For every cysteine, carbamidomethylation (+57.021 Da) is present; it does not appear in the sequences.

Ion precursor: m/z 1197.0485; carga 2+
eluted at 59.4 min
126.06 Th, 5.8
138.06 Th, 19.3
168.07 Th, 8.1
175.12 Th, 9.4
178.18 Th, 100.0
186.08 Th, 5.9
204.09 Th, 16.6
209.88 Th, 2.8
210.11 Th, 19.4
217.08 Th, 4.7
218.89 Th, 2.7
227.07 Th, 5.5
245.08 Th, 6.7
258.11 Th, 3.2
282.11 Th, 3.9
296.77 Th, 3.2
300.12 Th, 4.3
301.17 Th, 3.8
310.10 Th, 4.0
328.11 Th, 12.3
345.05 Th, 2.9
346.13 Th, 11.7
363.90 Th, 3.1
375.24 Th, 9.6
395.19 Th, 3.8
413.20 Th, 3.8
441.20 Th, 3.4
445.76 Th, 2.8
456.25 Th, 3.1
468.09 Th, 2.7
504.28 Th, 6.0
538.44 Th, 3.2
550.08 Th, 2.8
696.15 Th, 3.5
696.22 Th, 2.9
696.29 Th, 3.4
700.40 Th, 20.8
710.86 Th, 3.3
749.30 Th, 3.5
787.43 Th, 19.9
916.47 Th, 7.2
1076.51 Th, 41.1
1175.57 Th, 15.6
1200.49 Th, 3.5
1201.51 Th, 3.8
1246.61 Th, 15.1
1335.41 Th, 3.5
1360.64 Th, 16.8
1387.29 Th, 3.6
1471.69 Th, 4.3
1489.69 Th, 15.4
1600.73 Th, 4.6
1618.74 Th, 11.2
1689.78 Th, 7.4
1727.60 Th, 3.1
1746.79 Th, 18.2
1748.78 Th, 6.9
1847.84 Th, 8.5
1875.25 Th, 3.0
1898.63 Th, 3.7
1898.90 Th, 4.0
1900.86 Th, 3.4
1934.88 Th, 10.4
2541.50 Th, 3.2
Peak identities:
* 175.12 = y1+ +R
* 375.24 = y3+ +TV
* 504.28 = y4+ +E
* 700.40 = y6+ +PV
* 787.43 = y7+ +S
* 916.47 = y8+ +E
* 1076.51 = y9+ +C
* 1175.57 = y10+ +V
* 1246.61 = y11+ +A
* 1360.64 = y12+ +N
* 1489.69 = y13+ +E
* 1618.74 = y14+ +E
* 1689.78 = y15+ +A
* 1746.79 = y16+ +G
* 1847.84 = y17+ +T
* 1934.88 = y18+ +S
* 245.08 = b2+ +ED
* 346.13 = b3+ +T
* 1471.69 = y13-H2O+
* 1600.73 = y14-H2O+
* 227.07 = b2-H2O+
* 328.11 = b3-H2O+
* 441.20 = b4-H2O+
* 1200.49 = b12-H2O+
* 217.08 = a2+
* 258.11 = internal GAE
* 413.20 = internal ESPV
Proposed peptide: EDTLSTGAEENAVCESPVETVR 99%
Modified residues: only the fixed ones
Calculated monoisotopic mass: 2392.0700 Da
Precursor mass error: +5.2 ppm
Cleavages seen: 18 of 21
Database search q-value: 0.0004
From protein: Breast carcinoma-amplified sequence 1 homolog (Bcas1, Q80YN3)
Residues: 428-449
Neutral mass: 2392.082 Da
Order not fixed by the main ion series: E1-D2, P17-V18, T20-V21

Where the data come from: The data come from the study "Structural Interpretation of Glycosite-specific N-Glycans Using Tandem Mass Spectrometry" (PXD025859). Cleavage enzyme: trypsin. Fragment spectra were generated by HCD and measured on Orbitrap Fusion Lumos.